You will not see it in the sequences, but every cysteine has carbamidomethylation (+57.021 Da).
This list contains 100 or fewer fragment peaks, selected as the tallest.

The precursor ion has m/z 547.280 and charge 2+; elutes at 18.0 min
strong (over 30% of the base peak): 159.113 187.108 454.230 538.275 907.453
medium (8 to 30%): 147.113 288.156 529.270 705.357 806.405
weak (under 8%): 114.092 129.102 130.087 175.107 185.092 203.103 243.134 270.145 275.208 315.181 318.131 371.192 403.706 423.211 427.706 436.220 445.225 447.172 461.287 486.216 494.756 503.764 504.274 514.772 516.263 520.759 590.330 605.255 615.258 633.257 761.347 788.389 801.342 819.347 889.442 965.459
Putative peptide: SVTTDEWKK
Chance of being right: 99%
Elemental formula: C48H76N12O17
Monoisotopic mass: 1092.5451 Da
Matched intensity: 94%
Cleavages seen: 8 of 8
Residues the ladder does not order: none
Annotated peaks: y1-H2O at 129.102; y1-NH3 at 130.087; y1 at 147.113; a2 at 159.113; int. TT-CO at 175.107; int. TT-H2O at 185.092; b2 at 187.108; int. TT at 203.103; b3-H2O at 270.145; y2 at 275.208; b3 at 288.156; int. WK at 315.181; int. TTD at 318.131; b4-H2O at 371.192; y6^2 at 403.706; y7-H2O^2 at 445.225; int. TTDE at 447.172; y7^2 at 454.230; y3 at 461.287; b5-H2O at 486.216; y8-H2O^2 at 494.756; y8^2 at 503.764; p-H2O^2 at 538.275; y4 at 590.330; b6-H2O at 615.258; y5 at 705.357; y6-H2O at 788.389; b7-H2O at 801.342; y6 at 806.405; b7 at 819.347; y7-H2O at 889.442; y7 at 907.453

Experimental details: Experimental condition: run type: standard. MS/MS fragmentation: HCD. No biological sample was used; the peptides were synthesised.